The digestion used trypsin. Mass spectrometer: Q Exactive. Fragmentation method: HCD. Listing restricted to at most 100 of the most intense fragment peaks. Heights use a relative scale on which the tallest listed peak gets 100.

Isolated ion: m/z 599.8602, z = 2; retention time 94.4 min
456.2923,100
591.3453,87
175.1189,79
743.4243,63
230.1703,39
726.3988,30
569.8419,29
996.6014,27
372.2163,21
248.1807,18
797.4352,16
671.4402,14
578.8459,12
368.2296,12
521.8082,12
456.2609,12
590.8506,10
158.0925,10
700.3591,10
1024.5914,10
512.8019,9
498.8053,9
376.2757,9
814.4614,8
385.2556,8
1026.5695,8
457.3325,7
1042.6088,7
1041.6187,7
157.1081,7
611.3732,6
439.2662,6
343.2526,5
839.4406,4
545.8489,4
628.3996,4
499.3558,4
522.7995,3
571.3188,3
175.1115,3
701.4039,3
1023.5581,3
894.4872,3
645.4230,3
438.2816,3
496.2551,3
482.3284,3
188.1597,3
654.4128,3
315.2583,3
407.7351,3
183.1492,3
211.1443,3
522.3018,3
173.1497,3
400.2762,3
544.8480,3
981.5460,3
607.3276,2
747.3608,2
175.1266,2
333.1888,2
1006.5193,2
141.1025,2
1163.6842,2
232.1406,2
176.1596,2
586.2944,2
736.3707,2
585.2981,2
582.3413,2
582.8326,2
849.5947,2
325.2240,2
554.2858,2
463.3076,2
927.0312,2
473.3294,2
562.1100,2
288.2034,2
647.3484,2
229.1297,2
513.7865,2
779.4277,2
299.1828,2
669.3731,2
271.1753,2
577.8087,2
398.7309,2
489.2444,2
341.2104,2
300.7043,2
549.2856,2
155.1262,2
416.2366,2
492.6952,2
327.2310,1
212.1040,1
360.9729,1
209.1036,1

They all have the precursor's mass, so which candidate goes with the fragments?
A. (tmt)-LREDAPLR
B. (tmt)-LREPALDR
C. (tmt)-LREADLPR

Final answer: A, (tmt)-LREDAPLR.

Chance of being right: 99%
Annotation: y1-H2O at 157.1081, y1-NH3 at 158.0925, y1 at 175.1189, internal-PL-CO at 183.1492, internal-PL at 211.1443, intact tag at 230.1703, y2-NH3 at 271.1753, y2 at 288.2034, a1 at 315.2583, b1 at 343.2526, y3-NH3 at 368.2296, b4++ at 372.2163, y3 at 385.2556, b5-H2O++ at 398.7309, b5++ at 407.7351, y4-H2O at 438.2816, y4-NH3 at 439.2662, b6++ at 456.2609, y4 at 456.2923, b2-NH3 at 482.3284, b2 at 499.3558, b7++ at 512.8019, y5 at 571.3188, precursor-H2O++ at 590.8506, precursor-NH3++ at 591.3453, b3-NH3 at 611.3732, b3 at 628.3996, y6 at 700.3591, b4-NH3 at 726.3988, b4 at 743.4243, b5-NH3 at 797.4352, b5 at 814.4614, y7-NH3 at 839.4406, b6-NH3 at 894.4872, a7 at 996.6014, b7 at 1024.5914